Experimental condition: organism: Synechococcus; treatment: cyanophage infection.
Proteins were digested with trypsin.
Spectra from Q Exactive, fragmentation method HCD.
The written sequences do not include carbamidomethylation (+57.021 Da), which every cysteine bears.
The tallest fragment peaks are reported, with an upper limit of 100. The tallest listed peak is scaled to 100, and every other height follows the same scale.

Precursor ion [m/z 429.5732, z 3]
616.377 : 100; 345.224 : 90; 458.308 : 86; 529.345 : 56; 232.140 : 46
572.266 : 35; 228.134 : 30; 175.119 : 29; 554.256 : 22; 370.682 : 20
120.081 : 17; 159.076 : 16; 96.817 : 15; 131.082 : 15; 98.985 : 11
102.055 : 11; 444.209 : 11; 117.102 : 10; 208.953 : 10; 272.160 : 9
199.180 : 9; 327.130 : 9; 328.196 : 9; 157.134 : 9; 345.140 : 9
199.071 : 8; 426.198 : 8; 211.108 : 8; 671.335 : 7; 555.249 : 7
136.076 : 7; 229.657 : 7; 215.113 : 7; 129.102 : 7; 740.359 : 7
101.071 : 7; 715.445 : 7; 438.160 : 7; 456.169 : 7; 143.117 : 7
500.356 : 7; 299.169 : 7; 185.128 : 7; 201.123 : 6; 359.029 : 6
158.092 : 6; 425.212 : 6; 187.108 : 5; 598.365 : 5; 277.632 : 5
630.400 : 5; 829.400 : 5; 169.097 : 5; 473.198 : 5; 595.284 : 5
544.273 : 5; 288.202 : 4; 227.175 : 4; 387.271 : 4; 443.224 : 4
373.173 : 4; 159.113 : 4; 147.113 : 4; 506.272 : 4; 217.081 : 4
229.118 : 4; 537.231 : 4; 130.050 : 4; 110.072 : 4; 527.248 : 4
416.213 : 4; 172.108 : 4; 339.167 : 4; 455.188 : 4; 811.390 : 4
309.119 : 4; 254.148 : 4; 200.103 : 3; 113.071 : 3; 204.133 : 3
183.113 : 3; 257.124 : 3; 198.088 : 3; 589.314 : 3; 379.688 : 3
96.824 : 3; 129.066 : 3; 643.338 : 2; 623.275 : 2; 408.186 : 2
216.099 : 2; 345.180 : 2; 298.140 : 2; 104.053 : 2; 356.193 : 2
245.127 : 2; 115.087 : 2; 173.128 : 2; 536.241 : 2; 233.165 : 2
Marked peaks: y1+ +R (175.12), y2+ +G (232.14), y3+ +L (345.22), y4+ +L (458.31), y4++ (229.66), y5+ +A (529.35), y6+ +S (616.38), y7+ +V (715.45), b2+ +VQ (228.13), b3+ +A (299.17), b4+ +G (356.19), b5+ +S (443.22), b6+ +E (572.27), b7+ +V (671.34), b9+ +SA (829.40), y1-NH3+ (158.09), y2-NH3+ (215.11), y3-NH3+ (328.20), y6-H2O+ (598.37), b2-NH3+ (211.11), b4-NH3+ (339.17), b5-H2O+ (425.21), b5-NH3+ (426.20), b6-H2O+ (554.26), b8-H2O+ (740.36), b9-H2O+ (811.39), a6+ (544.27), a7+ (643.34), int(AG) (129.07), int(SA-CO) (131.08), int(AL-CO) (157.13), int(SA) (159.08), int(VS-CO) (159.11), int(VS-H2O) (169.10), int(QA-CO) (172.11), int(AL) (185.13), int(VS) (187.11), int(AGS-H2O) (198.09), int(SE-H2O) (199.07), int(LL-CO) (199.18), int(QA) (200.10), int(EV-CO) (201.12), int(AGS) (216.10), int(SE) (217.08), int(LL) (227.18), int(EV) (229.12), int(SAL-H2O) (254.15), int(QAG) (257.12), int(SAL) (272.16), int(AGSE) (345.14), int(GSEV) (373.17), Imm-Q (101.07), Imm-E (102.06)
Plausible peptides:
  VQAGSEVSALLGR	99%
Mods: none; Error: -1.0 ppm; Bond coverage: 11 of 12; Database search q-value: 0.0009; Precursor neutral mass: 1285.698 Da; Specificity: one end was not made by the enzyme; Stretches of unproven order: V1-Q2